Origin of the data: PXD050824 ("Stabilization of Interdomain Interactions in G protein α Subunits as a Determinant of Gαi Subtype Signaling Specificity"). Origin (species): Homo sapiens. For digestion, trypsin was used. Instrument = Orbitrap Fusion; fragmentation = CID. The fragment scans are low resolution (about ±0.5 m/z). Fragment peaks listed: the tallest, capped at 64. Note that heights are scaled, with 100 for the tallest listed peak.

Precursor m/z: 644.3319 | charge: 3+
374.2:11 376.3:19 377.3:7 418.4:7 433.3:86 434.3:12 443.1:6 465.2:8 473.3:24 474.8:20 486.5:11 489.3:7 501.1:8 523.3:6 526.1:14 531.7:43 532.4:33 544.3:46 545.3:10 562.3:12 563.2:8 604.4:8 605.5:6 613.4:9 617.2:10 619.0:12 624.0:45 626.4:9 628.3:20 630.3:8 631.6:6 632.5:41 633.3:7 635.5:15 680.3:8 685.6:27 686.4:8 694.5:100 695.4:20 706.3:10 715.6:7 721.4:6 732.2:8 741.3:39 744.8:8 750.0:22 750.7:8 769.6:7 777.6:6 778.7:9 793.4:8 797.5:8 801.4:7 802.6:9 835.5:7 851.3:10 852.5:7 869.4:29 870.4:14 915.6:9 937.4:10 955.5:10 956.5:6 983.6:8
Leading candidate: VDIDTPDINIEGSEGK(tmt), probability 99%
Modified residues: a TMT 6/10/11-plex tag on K16 | Calculated monoisotopic mass: 1929.9734 Da | Precursor error: +0.2 ppm | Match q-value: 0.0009 | From protein: Neuroblast differentiation-associated protein AHNAK (AHNAK, Q09666) | Residues: 3712-3727 | Organism: Homo sapiens | Precursor neutral mass: 1929.974 Da | Order not fixed by the main ion series: V1-I3, P6-I8, G12-S13
Explained peaks:
374.2 11 ?
376.3 19 y1
377.3 7 ?
418.4 7 y6++
433.3 86 y2
434.3 12 y2 isotope
443.1 6 b4
465.2 8 ?
473.3 24 ?
474.8 20 y7++
486.5 11 ?
489.3 7 ?
501.1 8 ?
523.3 6 ?
526.1 14 ?
531.7 43 y8++
532.4 33 ?
544.3 46 b5
545.3 10 ?
562.3 12 y3
563.2 8 ?
604.4 8 b11-H2O++
605.5 6 ?
613.4 9 b11++
617.2 10 ?
619.0 12 ?
624.0 45 ?
626.4 9 ?
628.3 20 ?
630.3 8 ?
631.6 6 ?
632.5 41 ?
633.3 7 ?
635.5 15 ?
680.3 8 ?
685.6 27 b13++ or y11-H2O++
686.4 8 ?
694.5 100 y11++
695.4 20 ?
706.3 10 y5
715.6 7 ?
721.4 6 ?
732.2 8 ?
741.3 39 ?
744.8 8 y12++
750.0 22 b14++
750.7 8 ?
769.6 7 ?
777.6 6 ?
778.7 9 b15++
793.4 8 ?
797.5 8 ?
801.4 7 ?
802.6 9 y13++
835.5 7 y6
851.3 10 ?
852.5 7 ?
869.4 29 b8
870.4 14 b8 isotope
915.6 9 ?
937.4 10 ?
955.5 10 ?
956.5 6 ?
983.6 8 b9